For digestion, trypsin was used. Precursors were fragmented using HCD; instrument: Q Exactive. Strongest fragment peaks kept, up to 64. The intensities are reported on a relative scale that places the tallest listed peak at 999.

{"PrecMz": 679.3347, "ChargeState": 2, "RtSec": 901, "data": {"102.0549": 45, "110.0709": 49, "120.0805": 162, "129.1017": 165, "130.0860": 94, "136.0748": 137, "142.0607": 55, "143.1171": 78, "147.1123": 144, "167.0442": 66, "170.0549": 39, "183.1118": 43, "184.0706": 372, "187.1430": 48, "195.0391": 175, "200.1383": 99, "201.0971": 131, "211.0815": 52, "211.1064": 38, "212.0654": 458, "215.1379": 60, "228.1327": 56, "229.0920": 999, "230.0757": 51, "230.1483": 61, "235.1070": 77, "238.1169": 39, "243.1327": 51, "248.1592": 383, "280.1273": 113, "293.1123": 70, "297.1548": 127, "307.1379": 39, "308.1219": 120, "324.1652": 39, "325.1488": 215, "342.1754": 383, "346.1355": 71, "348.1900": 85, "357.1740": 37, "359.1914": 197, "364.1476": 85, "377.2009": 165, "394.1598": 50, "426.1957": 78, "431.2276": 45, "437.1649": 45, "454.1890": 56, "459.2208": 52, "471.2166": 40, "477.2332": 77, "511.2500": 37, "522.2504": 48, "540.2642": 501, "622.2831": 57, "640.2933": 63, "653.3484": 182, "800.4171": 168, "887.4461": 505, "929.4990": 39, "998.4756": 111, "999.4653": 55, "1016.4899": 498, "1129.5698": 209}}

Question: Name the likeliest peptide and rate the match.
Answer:
  NNLESFIYETK (99%)

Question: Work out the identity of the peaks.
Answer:
102.0549: imm E
120.0805: imm F
129.1017: y1-H2O+
130.0860: y1-NH3+
136.0748: imm Y
147.1123: y1+
200.1383: internal NL-CO
201.0971: a2+
211.0815: b2-H2O+
212.0654: b2-NH3+
215.1379: internal LE-CO
228.1327: internal NL
229.0920: b2+
230.1483: y2-H2O+
235.1070: internal SF
243.1327: internal LE
248.1592: y2+
293.1123: internal YE
324.1652: b3-H2O+
325.1488: b3-NH3+
342.1754: b3+
346.1355: internal ESF-H2O
348.1900: internal SFI
357.1740: internal NLE
359.1914: y3-H2O+
364.1476: internal ESF
377.2009: y3+
394.1598: internal YET
454.1890: b4-NH3+
471.2166: b4+
477.2332: internal LESF
511.2500: internal SFIY
522.2504: y4-H2O+
540.2642: y4+
653.3484: y5+
800.4171: y6+
887.4461: y7+
998.4756: y8-H2O+
999.4653: y8-NH3+
1016.4899: y8+
1129.5698: y9+

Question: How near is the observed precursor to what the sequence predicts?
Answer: Since the calculated m/z is 679.3353, the error works out to -1.0 ppm.

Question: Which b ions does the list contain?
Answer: b2, b3 and b4.